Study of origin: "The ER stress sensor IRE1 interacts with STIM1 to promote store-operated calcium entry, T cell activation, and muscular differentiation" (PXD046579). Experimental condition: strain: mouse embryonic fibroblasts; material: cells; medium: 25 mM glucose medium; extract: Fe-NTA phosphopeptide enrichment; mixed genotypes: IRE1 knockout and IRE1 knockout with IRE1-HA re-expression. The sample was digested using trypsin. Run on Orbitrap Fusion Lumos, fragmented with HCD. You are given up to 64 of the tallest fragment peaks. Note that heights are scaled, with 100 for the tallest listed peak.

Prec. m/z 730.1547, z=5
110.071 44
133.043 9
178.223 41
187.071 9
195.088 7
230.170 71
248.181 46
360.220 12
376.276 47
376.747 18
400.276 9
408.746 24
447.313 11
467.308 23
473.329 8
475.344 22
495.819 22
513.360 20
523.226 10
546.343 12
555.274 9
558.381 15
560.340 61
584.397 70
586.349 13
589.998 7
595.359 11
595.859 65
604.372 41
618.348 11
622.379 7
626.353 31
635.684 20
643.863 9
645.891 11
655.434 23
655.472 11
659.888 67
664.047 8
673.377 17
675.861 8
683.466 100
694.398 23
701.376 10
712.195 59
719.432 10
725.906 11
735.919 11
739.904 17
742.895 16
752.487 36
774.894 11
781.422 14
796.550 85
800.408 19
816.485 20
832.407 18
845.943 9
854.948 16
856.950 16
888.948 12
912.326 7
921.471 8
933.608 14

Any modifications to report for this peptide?
Yes, modified as follows: a TMT 6/10/11-plex tag on the N-terminus, carbamidomethylation on C12, oxidation on M17, phosphorylation on S23, oxidation on M26 and a TMT 6/10/11-plex tag on K28.

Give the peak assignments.
376.276  y1+ +K(tmt)
475.344  y2+ +V
622.379  y3+ +M(ox)
719.432  y4+ +P
360.220  y4++
816.485  y5+ +P
408.746  y5++
400.276  b2+ +(tmt)-LG
513.360  b3+ +L
584.397  b4+ +A
683.466  b5+ +V
796.550  b6+ +I
933.608  b7+ +H
467.308  b7++
495.819  b8++ +G
560.340  b9++ +E
595.859  b10++ +A
659.888  b11++ +Q
739.904  b12++ +C(cam)
854.948  b14++ +TE
558.381  y3-CH4SO+
604.372  y3-H2O+
655.434  y4-CH4SO+
752.487  y5-CH4SO+
376.747  y5-CH4SO++
618.348  y9-H3PO4++
675.861  y10-H3PO4++
781.422  b13-H2O++
845.943  b14-H2O++
655.472  a5+
187.071  internal GE
195.088  internal HG
110.071  imm(H)
133.043  imm(C(cam))
230.170  whole tag

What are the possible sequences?
(tmt)-LGLAVIHGEAQC(cam)TELDM(ox)DDGRHS(ph)PPM(ox)VK(tmt) 98%

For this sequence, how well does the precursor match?
The calculated m/z equals 730.1552; accordingly, the error equals -0.7 ppm.

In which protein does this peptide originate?
Phosphoribosyl pyrophosphate synthase-associated protein 1 (Prpsap1, Q9D0M1), residues 193 to 220.

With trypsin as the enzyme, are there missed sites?
missed=1; after R21.

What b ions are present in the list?
b2, b3, b4, b5, b6, b7, b8, b9, b10, b11, b12 and b14.